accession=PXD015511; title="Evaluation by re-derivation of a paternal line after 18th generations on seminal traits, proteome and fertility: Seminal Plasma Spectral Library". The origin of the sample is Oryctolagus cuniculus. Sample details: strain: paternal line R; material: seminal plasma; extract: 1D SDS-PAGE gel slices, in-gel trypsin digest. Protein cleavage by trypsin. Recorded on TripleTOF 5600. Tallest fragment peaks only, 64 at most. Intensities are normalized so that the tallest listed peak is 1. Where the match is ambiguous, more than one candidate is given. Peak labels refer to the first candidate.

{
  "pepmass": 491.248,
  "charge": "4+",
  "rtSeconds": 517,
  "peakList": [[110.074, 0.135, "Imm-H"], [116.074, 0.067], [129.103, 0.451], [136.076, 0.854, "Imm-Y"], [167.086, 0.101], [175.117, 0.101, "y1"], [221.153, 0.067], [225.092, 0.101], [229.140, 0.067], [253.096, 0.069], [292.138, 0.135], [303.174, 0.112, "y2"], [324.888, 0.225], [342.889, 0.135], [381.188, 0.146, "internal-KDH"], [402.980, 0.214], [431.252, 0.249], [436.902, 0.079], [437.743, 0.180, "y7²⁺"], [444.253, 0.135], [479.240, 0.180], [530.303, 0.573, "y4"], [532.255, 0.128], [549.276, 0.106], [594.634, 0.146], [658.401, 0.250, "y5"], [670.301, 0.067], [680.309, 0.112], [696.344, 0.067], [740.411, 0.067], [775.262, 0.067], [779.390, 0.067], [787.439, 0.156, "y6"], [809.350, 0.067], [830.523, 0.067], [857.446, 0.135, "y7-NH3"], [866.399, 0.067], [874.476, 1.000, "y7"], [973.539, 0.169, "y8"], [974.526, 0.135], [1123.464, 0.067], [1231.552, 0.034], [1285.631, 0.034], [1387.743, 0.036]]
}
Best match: YQETSKDHVSEKVQQR (good)
Mods: none
Molecular formula: C82H132N26O30
Bond coverage: 7 of 15
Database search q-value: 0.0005
From protein: Uncharacterized protein (U3KPB9)
Residues: 591-606
Species: Oryctolagus cuniculus
Measured neutral mass: 1960.963 Da
Residues the ladder does not order: Y1-H8, V13-Q14